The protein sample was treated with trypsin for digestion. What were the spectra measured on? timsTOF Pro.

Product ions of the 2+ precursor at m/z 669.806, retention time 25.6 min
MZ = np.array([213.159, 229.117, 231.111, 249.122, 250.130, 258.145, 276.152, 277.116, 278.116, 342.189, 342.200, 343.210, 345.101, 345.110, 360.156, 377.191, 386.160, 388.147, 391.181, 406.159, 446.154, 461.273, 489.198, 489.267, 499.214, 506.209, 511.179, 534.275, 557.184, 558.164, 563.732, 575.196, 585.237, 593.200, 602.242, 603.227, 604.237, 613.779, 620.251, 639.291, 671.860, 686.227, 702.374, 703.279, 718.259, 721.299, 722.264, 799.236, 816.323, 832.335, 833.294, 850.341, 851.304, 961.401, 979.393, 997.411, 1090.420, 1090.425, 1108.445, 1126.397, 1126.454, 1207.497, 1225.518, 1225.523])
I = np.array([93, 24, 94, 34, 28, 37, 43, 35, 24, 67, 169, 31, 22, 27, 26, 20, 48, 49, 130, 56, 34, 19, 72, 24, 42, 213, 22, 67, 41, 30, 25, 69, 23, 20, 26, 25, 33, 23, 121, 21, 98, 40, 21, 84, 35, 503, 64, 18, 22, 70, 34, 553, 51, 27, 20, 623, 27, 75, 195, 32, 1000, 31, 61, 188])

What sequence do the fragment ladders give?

The 2+ precursor ion, m/z 669.806, has neutral mass 1337.597 Da.

Reading the y ions from the C-terminus, with water plus a proton (19.018) as the start:
y2 276.152: +257.134 = a gap that could be A + W, or E + K, or R + T
y3 391.181: +115.029 = D
y4 506.209: +115.028 = D
y5 620.251: +114.042 = N
y6 721.299: +101.048 = T
y7 850.341: +129.042 = E
y8 997.411: +147.070 = F
y9 1126.454: +129.043 = E
y10 1225.523: +99.069 = V
From the final y ion to the whole peptide (MH+): 113.08 = L/I

In the b series, reading runs from the N-terminus and begins at a proton (1.007):
b2 213.159: +212.152 = a gap that could be L/I + V
b3 342.200: +129.041 = E
b4 489.267: +147.067 = F

From these steps alone: LVEFETNDD[gap 257.134]. Any L could be I.

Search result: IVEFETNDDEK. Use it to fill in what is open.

- EK: calculated 257.138, observed 257.134
The peptide's calculated mass is 1337.599 Da.

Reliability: 0.99
Annotation: 213.16 is b2 | 229.12 is internal VE | 249.12 is internal EF-CO | 258.15 is y2-H2O | 276.15 is y2 | 277.12 is internal EF | 342.20 is b3 | 345.10 is internal NDD | 388.15 is internal EFE-H2O | 391.18 is y3 | 406.16 is internal EFE | 446.15 is internal TNDD | 461.27 is a4 | 489.27 is b4 | 499.21 is y8++ | 506.21 is y4 | 563.73 is y9++ | 602.24 is y5-H2O | 603.23 is y5-NH3 | 620.25 is y5 | 703.28 is y6-H2O | 721.30 is y6 | 832.34 is y7-H2O | 850.34 is y7 | 979.39 is y8-H2O | 997.41 is y8 | 1108.45 is y9-H2O | 1126.45 is y9 | 1207.50 is y10-H2O | 1225.52 is y10